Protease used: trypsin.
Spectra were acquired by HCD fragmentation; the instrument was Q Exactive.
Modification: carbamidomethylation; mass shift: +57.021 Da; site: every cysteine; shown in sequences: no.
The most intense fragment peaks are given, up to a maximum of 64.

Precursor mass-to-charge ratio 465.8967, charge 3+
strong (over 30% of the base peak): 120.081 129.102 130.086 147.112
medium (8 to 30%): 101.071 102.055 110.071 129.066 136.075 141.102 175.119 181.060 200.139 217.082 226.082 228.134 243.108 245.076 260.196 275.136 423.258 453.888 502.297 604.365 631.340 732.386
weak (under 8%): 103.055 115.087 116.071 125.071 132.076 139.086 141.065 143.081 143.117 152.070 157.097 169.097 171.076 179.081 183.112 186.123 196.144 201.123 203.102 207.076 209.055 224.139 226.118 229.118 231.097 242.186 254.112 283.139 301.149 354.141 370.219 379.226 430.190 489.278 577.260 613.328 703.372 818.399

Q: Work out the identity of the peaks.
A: y1 = 147.112 | y2 = 260.196 | y4 = 502.297 | y5 = 631.340 | y6 = 732.386 | b2 = 186.123 | b3 = 301.149 | b4 = 430.190 | b5 = 577.260 | y1-H2O = 129.102 | y1-NH3 = 130.086 | y2-H2O = 242.186 | y5-H2O = 613.328 | b2-NH3 = 169.097 | b3-H2O = 283.139 | immonium Q = 101.071 | immonium E = 102.055 | immonium F = 120.081

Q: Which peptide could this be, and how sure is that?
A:
#1 GKDEFSTENQIK (almost certain, 99%)

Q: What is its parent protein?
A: Spectrin beta chain (Bma-unc-70, A0A1I9G2K0), residues 1694 to 1705; number of other genes with the same peptide: 1.

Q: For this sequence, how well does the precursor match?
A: Compared with the calculated m/z (465.8965), the error amounts to +0.4 ppm.

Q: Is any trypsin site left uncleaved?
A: The missed-cleavage count is 1, with no cut after K2.